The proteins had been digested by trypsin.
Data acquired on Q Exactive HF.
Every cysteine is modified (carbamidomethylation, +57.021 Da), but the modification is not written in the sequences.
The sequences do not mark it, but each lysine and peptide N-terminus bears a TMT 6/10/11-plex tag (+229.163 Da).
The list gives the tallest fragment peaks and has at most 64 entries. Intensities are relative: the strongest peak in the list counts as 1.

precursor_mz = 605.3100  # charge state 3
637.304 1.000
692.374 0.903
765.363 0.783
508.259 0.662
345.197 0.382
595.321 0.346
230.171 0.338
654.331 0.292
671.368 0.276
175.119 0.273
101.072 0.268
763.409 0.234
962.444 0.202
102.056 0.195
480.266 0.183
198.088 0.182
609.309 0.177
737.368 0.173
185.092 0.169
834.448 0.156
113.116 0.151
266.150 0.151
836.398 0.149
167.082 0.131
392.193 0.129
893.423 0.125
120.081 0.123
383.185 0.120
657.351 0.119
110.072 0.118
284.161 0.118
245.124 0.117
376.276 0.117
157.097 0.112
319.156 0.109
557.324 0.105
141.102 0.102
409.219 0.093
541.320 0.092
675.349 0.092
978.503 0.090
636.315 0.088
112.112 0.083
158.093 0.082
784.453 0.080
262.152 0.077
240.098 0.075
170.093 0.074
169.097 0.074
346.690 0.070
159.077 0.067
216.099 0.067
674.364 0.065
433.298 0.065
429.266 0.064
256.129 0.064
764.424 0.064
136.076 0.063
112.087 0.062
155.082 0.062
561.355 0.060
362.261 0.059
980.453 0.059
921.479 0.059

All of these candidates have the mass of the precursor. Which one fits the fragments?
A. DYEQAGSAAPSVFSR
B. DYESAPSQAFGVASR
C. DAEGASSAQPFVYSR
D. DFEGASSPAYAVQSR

Choice A, DYEQAGSAAPSVFSR. Compare the matched b and y ions: 17 for A, 5 for B, 3 for C and 5 for D.

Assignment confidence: 0.90
Peak assignments: 101.072 imm(Q), 102.056 imm(E), 112.087 imm(R-NH3), 120.081 imm(F), 136.076 imm(Y), 141.102 int(AP-CO), 157.097 int(PS-CO), 158.093 y1-NH3, 159.077 int(SA), 167.082 int(PS-H2O), 169.097 int(AP), 175.119 y1, 185.092 int(PS), 198.088 int(AGS-H2O), 216.099 int(AGS), 230.171 intact tag, 245.124 y2-NH3, 256.129 int(APS), 262.152 y2, 266.150 int(PSV-H2O), 284.161 int(PSV), 345.197 b1, 346.690 y6++, 392.193 y3-NH3, 409.219 y3, 480.266 a2, 508.259 b2, 595.321 y5, 609.309 a3, 637.304 b3, 674.364 y6-H2O, 675.349 y6-NH3, 692.374 y6, 737.368 a4, 763.409 y7, 765.363 b4, 834.448 y8, 836.398 b5, 893.423 b6, 921.479 y9, 962.444 b7-H2O, 978.503 y10, 980.453 b7